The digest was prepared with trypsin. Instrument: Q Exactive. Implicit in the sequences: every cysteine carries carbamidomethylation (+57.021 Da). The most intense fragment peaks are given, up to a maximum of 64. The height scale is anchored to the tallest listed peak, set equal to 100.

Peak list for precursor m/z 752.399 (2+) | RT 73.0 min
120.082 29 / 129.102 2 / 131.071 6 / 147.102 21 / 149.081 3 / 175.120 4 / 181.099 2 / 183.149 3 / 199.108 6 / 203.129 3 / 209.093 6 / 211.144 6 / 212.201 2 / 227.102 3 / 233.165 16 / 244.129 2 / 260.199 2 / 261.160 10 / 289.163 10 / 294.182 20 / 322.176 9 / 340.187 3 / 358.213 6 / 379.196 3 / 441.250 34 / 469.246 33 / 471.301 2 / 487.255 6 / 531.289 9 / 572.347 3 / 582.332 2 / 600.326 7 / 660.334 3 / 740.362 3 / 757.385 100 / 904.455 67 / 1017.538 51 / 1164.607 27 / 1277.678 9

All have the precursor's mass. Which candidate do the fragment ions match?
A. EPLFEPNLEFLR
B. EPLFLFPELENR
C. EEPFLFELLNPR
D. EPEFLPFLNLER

Answer: B
Matching the b and y ions to the spectrum gives 7 for A, 13 for B, 1 for C and 4 for D.

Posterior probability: 99%
Annotation:
  120.08 imm F
  175.12 y1
  183.15 PL-CO internal
  199.11 a2
  209.09 b2-H2O
  211.14 PL internal
  227.10 b2
  233.17 LF-CO internal
  261.16 LF internal
  289.16 y2
  322.18 b3-H2O
  340.19 b3
  358.21 PLF internal
  379.20 y6++
  469.25 b4-H2O
  487.26 b4
  531.29 y4
  582.33 b5-H2O
  660.33 y5
  740.36 y6-NH3
  757.39 y6
  904.46 y7
  1017.54 y8
  1164.61 y9
  1277.68 y10